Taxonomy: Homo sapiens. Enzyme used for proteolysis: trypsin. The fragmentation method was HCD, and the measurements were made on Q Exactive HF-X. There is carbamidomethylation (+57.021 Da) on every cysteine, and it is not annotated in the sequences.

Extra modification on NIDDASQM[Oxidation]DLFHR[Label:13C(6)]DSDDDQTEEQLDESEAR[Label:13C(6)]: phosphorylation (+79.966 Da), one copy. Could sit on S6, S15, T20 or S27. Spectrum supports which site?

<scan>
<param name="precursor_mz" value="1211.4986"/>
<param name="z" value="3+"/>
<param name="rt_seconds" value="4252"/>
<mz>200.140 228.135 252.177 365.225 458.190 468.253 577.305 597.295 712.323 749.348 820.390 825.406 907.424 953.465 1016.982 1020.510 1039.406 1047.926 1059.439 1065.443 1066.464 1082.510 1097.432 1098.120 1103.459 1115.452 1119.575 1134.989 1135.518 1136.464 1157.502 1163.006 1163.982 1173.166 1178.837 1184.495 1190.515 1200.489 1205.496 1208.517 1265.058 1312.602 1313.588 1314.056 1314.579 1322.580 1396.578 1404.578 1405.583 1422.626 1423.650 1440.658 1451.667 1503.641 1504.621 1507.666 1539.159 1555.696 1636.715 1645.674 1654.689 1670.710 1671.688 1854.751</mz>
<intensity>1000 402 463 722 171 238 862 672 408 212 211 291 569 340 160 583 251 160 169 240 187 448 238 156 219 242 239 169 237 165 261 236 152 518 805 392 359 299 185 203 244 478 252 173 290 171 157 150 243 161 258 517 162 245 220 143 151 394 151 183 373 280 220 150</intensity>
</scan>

S15 bears the modification, and the peptide is NIDDASQM[Oxidation]DLFHR[Label:13C(6)]DS[Phospho]DDDQTEEQLDESEAR[Label:13C(6)]. The evidence from y11 at 1312.602, y12 at 1440.658 and y13 at 1555.696 fits S15 and not T20. Evidence: y18^2 at 1115.452 and y21^2 at 1314.056. Fits S15. Does not fit S6. The evidence from y5 at 597.295, y11 at 1312.602 and y12 at 1440.658 fits S15 and not S27.

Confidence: 99%
Annotation: 200.140 -> a2, 228.135 -> b2, 252.177 -> y2, 458.190 -> b4, 468.253 -> y4, 597.295 -> y5, 712.323 -> y6, 825.406 -> y7, 953.465 -> y8, 1039.406 -> b17^2, 1047.926 -> b18-H3PO4^2, 1066.464 -> y18-H3PO4^2, 1082.510 -> y9, 1115.452 -> y18^2, 1134.989 -> y19-H3PO4^2, 1178.837 -> p-H3PO4^3, 1205.496 -> p-H2O^3, 1208.517 -> y20-H3PO4^2, 1265.058 -> y21-H3PO4^2, 1312.602 -> y11, 1314.056 -> y21^2, 1322.580 -> y22-H3PO4^2, 1440.658 -> y12, 1503.641 -> y25-H3PO4^2, 1539.159 -> y26-H3PO4^2, 1555.696 -> y13, 1645.674 -> y27^2, 1670.710 -> y14, 1854.751 -> y16-H3PO4